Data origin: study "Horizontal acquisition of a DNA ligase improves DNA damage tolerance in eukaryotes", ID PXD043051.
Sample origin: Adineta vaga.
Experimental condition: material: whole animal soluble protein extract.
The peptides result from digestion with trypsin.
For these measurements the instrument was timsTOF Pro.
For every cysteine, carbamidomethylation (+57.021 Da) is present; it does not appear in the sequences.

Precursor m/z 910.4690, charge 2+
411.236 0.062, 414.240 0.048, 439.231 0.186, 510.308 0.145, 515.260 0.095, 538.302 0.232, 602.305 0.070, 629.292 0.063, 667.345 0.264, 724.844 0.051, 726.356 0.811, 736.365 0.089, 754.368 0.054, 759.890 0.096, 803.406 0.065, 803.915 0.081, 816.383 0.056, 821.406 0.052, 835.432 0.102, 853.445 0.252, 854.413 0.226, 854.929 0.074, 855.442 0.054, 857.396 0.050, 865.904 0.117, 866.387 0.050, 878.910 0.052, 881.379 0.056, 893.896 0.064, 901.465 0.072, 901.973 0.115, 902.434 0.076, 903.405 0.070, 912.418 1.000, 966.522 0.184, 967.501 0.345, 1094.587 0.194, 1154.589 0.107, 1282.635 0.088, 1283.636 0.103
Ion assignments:
| m/z | ion |
|---|---|
| 411.236 | a4 |
| 439.231 | b4 |
| 510.308 | a5 |
| 515.260 | y4 |
| 538.302 | b5 |
| 726.356 | y6 |
| 736.365 | b7-H2O |
| 754.368 | b7 |
| 759.890 | y13^2 |
| 803.406 | y14^2 |
| 803.915 | y14^2 iso1 |
| 835.432 | b8-H2O |
| 853.445 | b8 |
| 854.413 | y7 |
| 901.465 | parent-H2O^2 |
| 901.973 | parent-H2O^2 iso1 |
| 966.522 | b9 |
| 967.501 | y8 |
| 1094.587 | b10 |
| 1282.635 | y11 |
| 1283.636 | y11 iso1 |
Top candidate: LTSHVDTVLQPNPNER
Conf.: 0.99
Molecular formula: C77H126N24O27; Monoisotopic mass: 1818.9224 Da; Mass error: +0.6 ppm; Share of listed intensity explained: 60%; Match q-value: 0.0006; Order not shown by the fragments: L1-T2, D6-T7, P11-N12, P13-R16